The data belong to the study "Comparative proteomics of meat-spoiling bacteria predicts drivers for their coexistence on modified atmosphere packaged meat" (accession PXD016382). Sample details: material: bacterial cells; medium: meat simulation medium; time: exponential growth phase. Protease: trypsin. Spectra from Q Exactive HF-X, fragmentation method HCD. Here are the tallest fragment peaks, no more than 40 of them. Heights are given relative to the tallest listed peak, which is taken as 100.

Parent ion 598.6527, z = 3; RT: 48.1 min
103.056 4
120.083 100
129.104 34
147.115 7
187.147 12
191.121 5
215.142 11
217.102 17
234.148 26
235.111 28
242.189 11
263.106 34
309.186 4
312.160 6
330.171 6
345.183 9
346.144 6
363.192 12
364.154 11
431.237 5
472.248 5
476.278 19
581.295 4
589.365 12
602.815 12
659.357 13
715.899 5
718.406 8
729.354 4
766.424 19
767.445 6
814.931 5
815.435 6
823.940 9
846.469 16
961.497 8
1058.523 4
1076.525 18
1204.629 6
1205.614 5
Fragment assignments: 147.115 is y1, 234.148 is y2, 363.192 is y3, 476.278 is y4, 589.365 is y5, 718.406 is y6, 846.469 is y8, 961.497 is y9, 1204.629 is y11, 602.815 is y11²⁺, 659.357 is y12²⁺, 715.899 is y13²⁺, 766.424 is y14²⁺, 823.940 is y15²⁺, 263.106 is b2, 364.154 is b3, 129.104 is y1-H2O, 345.183 is y3-H2O, 472.248 is y9-H2O²⁺, 814.931 is y15-H2O²⁺, 346.144 is b3-H2O, 815.435 is b7-H2O, 1058.523 is b10-H2O, 235.111 is a2, 187.147 is int TI-CO, 215.142 is int TI, 242.189 is int LK, 312.160 is int DTI-H2O, 330.171 is int DTI, 120.083 is F immonium
Rank 1: FDTILKDN(deam)GAEIIESK
Est. probability: 0.99
Theoretical neutral mass: 1792.9095 Da; Explained intensity: 86%; Cleavages seen: 13 of 15; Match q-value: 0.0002; Source protein: Small ribosomal subunit protein bS6 (rpsF, A0AAW9K7K6); Residues: 29-44; Measured neutral mass: 1792.936 Da; Stretches of unproven order: K6-D7, G9-A10